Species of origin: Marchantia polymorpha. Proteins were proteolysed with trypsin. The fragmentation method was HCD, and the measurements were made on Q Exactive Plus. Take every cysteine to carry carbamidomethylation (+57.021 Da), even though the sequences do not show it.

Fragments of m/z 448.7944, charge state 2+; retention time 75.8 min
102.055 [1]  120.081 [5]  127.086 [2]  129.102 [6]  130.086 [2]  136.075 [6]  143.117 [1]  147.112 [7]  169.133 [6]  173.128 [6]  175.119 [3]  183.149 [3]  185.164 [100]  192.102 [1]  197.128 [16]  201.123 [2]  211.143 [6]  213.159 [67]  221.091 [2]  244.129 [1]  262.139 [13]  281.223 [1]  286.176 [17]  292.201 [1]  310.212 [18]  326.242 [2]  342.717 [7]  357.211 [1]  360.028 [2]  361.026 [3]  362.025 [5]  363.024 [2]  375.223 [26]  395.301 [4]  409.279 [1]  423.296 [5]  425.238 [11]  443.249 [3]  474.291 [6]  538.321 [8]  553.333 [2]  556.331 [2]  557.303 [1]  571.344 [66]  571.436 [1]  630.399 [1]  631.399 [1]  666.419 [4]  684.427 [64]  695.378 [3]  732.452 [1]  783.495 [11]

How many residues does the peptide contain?
8 amino acid residues.

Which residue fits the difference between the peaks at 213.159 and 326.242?
The spacing comes out at 113.083. That corresponds to leucine or isoleucine (L/I), residue mass 113.084.

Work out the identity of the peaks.
147.112,y1+
262.139,y2+
375.223,y3+
474.291,y4+
571.344,y5+
286.176,y5++
684.427,y6+
342.717,y6++
783.495,y7+
213.159,b2+
326.242,b3+
423.296,b4+
129.102,y1-H2O+
130.086,y1-NH3+
244.129,y2-H2O+
357.211,y3-H2O+
553.333,y5-H2O+
666.419,y6-H2O+
185.164,a2+
395.301,a4+
169.133,int. PV-CO
183.149,int. LP-CO
197.128,int. PV
211.143,int. LP
310.212,int. VLP
409.279,int. VLPV
425.238,int. PVID

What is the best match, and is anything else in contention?
LVLPVIDK
Reliability: 99%

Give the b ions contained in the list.
b2, b3 and b4.

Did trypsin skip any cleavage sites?
Zero missed sites.

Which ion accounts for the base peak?
At m/z 185.164: a2+, corresponding to the first 2 residues (LV), charge 1+, minus CO.

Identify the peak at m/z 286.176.
You are looking at y5++ at m/z 286.176, which corresponds to the last 5 residues (PVIDK), charge 2+.